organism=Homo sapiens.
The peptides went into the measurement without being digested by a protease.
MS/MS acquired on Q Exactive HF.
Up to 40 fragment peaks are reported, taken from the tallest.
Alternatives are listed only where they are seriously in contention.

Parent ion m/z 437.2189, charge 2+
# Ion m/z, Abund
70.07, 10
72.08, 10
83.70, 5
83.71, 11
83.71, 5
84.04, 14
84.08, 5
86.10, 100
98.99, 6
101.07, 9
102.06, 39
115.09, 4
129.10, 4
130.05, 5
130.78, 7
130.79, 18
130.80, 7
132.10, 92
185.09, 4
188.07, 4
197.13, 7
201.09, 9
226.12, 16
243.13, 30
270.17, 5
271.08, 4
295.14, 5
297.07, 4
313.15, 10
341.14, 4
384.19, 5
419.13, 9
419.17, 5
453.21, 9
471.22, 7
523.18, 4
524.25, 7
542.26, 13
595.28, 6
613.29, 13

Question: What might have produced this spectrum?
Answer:
* SPQSAAAEL	0.98

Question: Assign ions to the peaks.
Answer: 70.07 -> immonium P, 84.04 -> immonium E-H2O, 86.10 -> immonium L/I, 101.07 -> immonium Q, 102.06 -> immonium E, 132.10 -> y1, 185.09 -> b2, 201.09 -> internal AE, 226.12 -> internal PQ, 243.13 -> y2-H2O, 295.14 -> b3-H2O, 313.15 -> b3, 384.19 -> internal PQSA, 453.21 -> b5-H2O, 471.22 -> b5, 524.25 -> b6-H2O, 542.26 -> b6, 595.28 -> b7-H2O, 613.29 -> b7

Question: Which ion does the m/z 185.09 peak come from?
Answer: The ion at m/z 185.09 is b2, corresponding to the first 2 residues (SP), charge 1+.

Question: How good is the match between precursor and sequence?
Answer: Calculated m/z: 437.2193; error: -0.8 ppm.

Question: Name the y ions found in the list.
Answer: y1.

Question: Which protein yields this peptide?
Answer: Forkhead box protein C1 (FOXC1, Q12948), residues 320 to 328.